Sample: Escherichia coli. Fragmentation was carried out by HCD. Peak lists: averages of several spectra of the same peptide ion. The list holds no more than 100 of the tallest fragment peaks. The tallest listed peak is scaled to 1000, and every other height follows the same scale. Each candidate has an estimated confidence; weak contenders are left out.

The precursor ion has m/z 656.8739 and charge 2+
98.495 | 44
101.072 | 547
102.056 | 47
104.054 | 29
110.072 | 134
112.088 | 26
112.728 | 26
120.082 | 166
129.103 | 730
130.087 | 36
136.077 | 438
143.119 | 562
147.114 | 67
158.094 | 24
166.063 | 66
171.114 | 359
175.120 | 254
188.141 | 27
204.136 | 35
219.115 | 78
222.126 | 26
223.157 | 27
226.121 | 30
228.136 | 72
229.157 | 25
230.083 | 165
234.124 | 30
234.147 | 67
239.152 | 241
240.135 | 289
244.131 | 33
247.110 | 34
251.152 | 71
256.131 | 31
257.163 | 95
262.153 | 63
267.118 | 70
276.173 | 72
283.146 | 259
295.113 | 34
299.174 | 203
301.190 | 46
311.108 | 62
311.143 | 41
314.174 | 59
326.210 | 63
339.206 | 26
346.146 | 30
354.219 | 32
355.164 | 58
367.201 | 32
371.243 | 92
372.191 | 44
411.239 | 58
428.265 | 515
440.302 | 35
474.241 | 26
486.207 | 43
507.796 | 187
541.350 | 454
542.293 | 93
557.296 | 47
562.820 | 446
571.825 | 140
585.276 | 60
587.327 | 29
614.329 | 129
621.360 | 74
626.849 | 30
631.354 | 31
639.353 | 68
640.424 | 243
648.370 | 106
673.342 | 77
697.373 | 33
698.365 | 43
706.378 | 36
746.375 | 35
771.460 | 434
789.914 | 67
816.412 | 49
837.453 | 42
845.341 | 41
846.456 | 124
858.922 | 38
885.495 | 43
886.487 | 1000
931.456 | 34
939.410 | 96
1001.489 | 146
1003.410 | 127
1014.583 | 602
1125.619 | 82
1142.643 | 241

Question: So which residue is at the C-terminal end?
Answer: Arginine, written R.

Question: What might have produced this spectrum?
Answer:
* AVQKDMVIGPVR (99%)

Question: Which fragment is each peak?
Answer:
  886.487 y(8)
  1014.583 y(9)
  143.119 a(2)
  101.072 Imm-Q
  428.265 y(4)
  541.350 y(5)
  562.820 y(10)-H2O++
  771.460 y(7)
  171.114 b(2)
  175.120 y(1)
  640.424 y(6)
  1142.643 y(10)
  299.174 b(3)
  507.796 y(9)++
  571.825 y(10)++
  648.370 precursor-NH3++
  257.163 y(2)-NH3
  542.293 b(5)
  371.243 y(3)
  1125.619 y(10)-NH3
  673.342 b(6)
  621.360 y(11)++
  228.136 internal VQ
  411.239 y(4)-NH3
  372.191 internal QKD
  885.495 b(8)
  244.131 internal KD
  354.219 y(3)-NH3
  346.146 internal DMV
  104.054 Imm-M
  474.241 internal KDMV
  112.088 Imm-R-NH3
  158.094 y(1)-NH3

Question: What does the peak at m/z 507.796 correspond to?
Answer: The ion y(9)++ gives the peak at m/z 507.796; it corresponds to the last 9 residues (KDMVIGPVR), charge 2+.